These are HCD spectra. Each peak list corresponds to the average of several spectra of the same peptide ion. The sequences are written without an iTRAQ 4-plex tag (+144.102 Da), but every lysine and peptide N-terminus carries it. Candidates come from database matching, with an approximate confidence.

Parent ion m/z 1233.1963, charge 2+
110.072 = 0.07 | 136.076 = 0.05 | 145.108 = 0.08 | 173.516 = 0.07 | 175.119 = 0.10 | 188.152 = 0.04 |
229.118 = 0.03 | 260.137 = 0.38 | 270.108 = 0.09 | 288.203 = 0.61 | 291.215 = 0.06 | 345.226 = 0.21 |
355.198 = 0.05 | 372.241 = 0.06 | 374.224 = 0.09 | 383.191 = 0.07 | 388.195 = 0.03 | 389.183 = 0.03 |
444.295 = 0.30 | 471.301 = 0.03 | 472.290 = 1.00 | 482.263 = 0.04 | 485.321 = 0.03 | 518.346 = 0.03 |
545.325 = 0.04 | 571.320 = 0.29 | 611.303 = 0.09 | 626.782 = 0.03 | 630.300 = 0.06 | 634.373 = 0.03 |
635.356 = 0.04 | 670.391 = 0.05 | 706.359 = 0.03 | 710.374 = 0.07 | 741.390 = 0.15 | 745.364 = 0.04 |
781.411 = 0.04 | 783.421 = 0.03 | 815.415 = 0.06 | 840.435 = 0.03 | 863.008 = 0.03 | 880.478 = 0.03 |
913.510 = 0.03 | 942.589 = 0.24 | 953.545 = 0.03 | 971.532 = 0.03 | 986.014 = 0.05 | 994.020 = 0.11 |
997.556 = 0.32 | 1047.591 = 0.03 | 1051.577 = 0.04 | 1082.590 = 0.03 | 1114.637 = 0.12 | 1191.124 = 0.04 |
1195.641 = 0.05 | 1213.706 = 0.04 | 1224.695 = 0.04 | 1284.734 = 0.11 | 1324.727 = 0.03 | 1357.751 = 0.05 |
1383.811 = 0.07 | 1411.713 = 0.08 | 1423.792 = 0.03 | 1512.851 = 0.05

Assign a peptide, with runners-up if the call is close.
DIVPGDIVEVAVGDKVPADIR
Confidence: very high
Close rivals: none found

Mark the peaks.
175.119 [y(1)], 288.203 [y(2)], 571.320 [y(5)], 670.391 [y(6)], 942.589 [y(7)], 1114.637 [y(9)], 1213.706 [y(10)], 1284.734 [y(11)], 1383.811 [y(12)], 1512.851 [y(13)], 863.008 [y(15)++], 997.556 [y(18)++], 260.137 [b(1)], 472.290 [b(3)], 741.390 [b(6)], 953.545 [b(8)], 1082.590 [b(9)], 345.226 [a(2)], 444.295 [a(3)], 1224.695 [p-NH3++], 229.118 [internal DI], 270.108 [internal PGD], 383.191 [internal PGDI], 482.263 [internal PGDIV], 611.303 [internal PGDIVE], 145.108 [intact tag]

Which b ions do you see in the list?
b1, b3, b6, b8 and b9.

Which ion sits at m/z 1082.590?
The identity of the m/z 1082.590 peak is b(9): the first 9 residues (DIVPGDIVE), charge 1+.

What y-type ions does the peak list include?
y1, y2, y5, y6, y7, y9, y10, y11, y12, y13, y15 and y18.